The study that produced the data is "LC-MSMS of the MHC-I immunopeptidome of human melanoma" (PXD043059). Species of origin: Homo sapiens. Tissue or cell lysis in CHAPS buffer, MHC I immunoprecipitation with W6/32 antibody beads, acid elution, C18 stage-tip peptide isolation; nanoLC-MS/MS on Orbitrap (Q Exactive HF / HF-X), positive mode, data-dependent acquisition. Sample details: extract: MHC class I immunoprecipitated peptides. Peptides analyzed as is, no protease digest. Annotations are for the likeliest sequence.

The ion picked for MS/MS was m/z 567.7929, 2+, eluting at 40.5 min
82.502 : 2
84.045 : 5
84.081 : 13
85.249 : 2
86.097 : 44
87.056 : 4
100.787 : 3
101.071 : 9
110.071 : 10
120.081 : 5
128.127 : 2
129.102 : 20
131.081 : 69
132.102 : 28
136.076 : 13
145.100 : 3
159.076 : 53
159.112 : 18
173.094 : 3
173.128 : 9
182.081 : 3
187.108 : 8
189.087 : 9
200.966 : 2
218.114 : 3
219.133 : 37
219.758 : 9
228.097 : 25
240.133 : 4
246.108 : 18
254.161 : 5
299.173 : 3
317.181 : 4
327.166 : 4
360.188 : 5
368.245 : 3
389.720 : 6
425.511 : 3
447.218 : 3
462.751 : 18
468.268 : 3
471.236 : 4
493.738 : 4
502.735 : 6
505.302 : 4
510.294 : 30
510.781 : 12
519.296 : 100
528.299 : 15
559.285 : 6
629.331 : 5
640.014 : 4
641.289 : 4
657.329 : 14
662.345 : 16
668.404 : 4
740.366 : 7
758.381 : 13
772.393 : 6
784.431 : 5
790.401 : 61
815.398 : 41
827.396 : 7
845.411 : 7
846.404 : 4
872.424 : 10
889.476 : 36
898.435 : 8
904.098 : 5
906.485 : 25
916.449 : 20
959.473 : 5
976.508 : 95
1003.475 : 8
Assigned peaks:
mz,ion
132.102,y(1) +L
219.133,y(2) +S
662.345,y(6)
790.401,y(7) +Q
889.476,y(8) +V
976.508,y(9) +S
159.076,b(2) +SA
246.108,b(3) +S
629.331,b(6) +VQR
815.398,b(8) +AD
916.449,b(9) +T
1003.475,b(10) +S
772.393,y(7)-H2O
959.473,y(9)-NH3
228.097,b(3)-H2O
327.166,b(4)-H2O
898.435,b(9)-H2O
493.738,b(10)-NH3^2
131.081,a(2)
218.114,a(3)
559.285,parent-NH3^2
159.112,internal SV-CO
187.108,internal SV
189.087,internal TS
84.045,Q-NH3 immonium
86.097,L/I immonium
101.071,Q immonium
Candidate peptides:
* SASVQRADTSL 99%
Bonds covered: 8 of 10; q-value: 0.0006; Neutral mass: 1133.571 Da